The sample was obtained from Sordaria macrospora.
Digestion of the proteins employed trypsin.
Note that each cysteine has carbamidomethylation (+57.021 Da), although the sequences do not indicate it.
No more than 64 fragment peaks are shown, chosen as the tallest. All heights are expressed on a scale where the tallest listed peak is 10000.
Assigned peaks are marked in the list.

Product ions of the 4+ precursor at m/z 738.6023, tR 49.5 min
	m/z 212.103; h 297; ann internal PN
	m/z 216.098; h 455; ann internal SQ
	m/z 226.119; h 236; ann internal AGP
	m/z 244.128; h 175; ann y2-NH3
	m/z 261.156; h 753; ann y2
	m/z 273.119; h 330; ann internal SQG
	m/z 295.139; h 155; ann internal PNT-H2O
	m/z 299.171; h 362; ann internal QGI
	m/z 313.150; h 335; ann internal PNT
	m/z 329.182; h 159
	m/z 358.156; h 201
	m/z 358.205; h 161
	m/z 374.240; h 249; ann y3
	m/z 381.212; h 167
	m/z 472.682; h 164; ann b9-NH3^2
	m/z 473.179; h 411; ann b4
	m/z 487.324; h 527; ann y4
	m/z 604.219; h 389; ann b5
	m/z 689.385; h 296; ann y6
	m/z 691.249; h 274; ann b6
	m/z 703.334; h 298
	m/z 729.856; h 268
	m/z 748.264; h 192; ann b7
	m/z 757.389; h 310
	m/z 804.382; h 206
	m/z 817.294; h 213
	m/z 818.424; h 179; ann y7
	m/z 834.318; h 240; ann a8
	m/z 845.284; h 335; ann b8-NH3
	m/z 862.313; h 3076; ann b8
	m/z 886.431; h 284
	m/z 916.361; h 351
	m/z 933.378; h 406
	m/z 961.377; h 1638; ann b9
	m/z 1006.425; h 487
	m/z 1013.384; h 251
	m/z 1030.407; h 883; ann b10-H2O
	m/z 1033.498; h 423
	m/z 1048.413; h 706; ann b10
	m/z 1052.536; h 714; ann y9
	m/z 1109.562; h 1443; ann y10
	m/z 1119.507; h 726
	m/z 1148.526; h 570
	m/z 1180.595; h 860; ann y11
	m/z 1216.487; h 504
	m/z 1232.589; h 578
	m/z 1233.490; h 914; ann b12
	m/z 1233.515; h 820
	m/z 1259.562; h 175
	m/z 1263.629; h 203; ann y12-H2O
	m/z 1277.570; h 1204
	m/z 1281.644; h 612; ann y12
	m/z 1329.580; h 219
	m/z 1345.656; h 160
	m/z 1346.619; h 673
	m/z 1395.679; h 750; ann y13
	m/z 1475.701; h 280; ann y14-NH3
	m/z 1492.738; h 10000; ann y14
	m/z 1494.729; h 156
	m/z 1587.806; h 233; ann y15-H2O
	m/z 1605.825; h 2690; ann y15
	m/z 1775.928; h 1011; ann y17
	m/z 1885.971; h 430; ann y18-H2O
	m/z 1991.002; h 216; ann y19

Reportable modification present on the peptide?
No modifications to list.

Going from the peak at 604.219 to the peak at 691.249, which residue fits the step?
The step is 87.030; serine (S) has residue mass 87.032 and matches it.

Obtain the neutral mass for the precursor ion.
2950.380 Da, i.e. (m/z − 1.00728) × 4.

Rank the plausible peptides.
1. GYHDMSGNVSQGILPNTAGPHESDLLNK | almost certain
Probably co-isolated: AKEDFESAFASFK (2+, m/z 738.86): 329.182 b3, 381.212 y3, 757.389 y7, 886.431 y8, 1033.498 y9, 1148.526 y10, 1277.570 y11